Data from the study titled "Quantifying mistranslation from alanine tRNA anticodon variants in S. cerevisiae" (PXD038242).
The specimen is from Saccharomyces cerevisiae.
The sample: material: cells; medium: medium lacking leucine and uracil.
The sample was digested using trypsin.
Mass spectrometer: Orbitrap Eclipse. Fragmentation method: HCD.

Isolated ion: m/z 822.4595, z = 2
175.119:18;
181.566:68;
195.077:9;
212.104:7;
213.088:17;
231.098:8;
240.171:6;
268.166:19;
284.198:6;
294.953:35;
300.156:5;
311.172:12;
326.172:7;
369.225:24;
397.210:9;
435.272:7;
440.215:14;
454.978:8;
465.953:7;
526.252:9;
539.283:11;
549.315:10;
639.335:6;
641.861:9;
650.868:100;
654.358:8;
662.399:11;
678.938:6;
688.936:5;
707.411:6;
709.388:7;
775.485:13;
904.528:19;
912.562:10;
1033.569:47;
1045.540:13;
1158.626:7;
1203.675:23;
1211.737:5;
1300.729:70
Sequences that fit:
  ETLPK(+42.01)EEILNFIR | 0.99
Calculated monoisotopic mass: 1642.8930 Da; Precursor error: +6.9 ppm; Share of listed intensity explained: 62%; Residues whose order the peaks leave open: E1-T2, F11-I12
Assigned peaks: y1 175.12; b2-H2O 213.09; b2 231.10; int PK(+42.01)-CO 240.17; int PK(+42.01) 268.17; int K(+42.01)E 300.16; b3-H2O 326.17; int PK(+42.01)E 397.21; y3 435.27; int PK(+42.01)EE 526.25; y4 549.32; int PK(+42.01)EEI 639.34; y10-H2O^2+ 641.86; y10^2+ 650.87; y5 662.40; y11^2+ 707.41; y6 775.49; y7 904.53; y8 1033.57; y9 1203.68; y10 1300.73